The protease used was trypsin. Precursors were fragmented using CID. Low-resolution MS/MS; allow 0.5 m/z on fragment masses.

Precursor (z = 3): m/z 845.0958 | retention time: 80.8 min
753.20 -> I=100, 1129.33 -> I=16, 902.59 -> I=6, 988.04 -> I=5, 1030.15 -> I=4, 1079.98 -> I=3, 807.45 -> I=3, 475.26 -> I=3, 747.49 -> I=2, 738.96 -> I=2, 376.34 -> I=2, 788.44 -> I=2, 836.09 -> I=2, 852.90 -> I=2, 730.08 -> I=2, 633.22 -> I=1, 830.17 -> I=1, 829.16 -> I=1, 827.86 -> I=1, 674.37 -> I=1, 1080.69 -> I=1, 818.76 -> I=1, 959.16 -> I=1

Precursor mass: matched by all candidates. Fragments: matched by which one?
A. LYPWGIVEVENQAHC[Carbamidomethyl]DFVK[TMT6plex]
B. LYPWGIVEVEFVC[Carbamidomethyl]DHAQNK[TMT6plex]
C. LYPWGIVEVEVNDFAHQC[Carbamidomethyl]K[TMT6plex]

A, namely LYPWGIVEVENQAHC[Carbamidomethyl]DFVK[TMT6plex]. The b and y ions that match come to 15 for A, 12 for B and 12 for C.

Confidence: very strong
Fragment matches:
376.34,y1 +K[TMT6plex]
475.26,y2 +V
738.96,y10 2+
902.59,y13 2+ +VEV
1129.33,y17 2+
753.20,y17 3+
807.45,y18 3+ +Y
1030.15,b17 2+